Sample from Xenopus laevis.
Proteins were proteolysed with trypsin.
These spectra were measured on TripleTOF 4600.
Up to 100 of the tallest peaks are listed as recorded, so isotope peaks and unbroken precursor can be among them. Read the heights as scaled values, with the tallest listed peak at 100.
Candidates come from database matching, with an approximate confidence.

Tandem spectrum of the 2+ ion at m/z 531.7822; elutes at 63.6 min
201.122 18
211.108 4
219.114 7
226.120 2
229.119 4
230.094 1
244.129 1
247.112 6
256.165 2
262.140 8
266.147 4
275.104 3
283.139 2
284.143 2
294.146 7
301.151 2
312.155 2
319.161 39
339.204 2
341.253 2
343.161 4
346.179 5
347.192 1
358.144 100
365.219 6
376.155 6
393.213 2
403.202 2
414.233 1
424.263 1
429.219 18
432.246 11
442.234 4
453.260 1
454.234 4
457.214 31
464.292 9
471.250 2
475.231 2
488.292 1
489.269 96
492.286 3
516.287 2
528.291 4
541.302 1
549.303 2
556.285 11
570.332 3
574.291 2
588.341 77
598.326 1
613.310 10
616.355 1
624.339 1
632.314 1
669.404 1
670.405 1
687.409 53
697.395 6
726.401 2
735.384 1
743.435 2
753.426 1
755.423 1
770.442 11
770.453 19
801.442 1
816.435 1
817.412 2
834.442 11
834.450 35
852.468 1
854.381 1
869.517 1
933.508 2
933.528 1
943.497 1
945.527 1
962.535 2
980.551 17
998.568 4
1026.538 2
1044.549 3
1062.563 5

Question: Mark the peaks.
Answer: 201.122 is a2, 211.108 is b2-H2O, 229.119 is b2, 244.129 is y2-H2O, 247.112 is internal VM(ox), 256.165 is internal VVG, 262.140 is y2, 301.151 is y3-H2O, 312.155 is b3-CH4SO, 319.161 is y3, 343.161 is internal GIGD, 346.179 is internal VM(ox)V, 358.144 is b3-H2O, 376.155 is b3, 403.202 is internal M(ox)VVG, 414.233 is y4-H2O, 432.246 is y4, 457.214 is b4-H2O, 471.250 is y5-H2O, 489.269 is y5, 556.285 is b5-H2O, 570.332 is y6-H2O, 574.291 is b5, 588.341 is y6, 613.310 is b6-H2O, 669.404 is y7-H2O, 670.405 is y7-H2O isotope, 687.409 is y7, 770.442 is y8-CH4SO, 816.435 is y8-H2O, 817.412 is y8-NH3, 834.442 is y8, 869.517 is y9-CH4SO, 933.508 is y9

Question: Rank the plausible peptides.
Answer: EVM(ox)VVGIGDK, 99%

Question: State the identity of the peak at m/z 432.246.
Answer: m/z 432.246: y4, the last 4 residues (IGDK), charge 1+.

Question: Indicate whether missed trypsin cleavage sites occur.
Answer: It has none.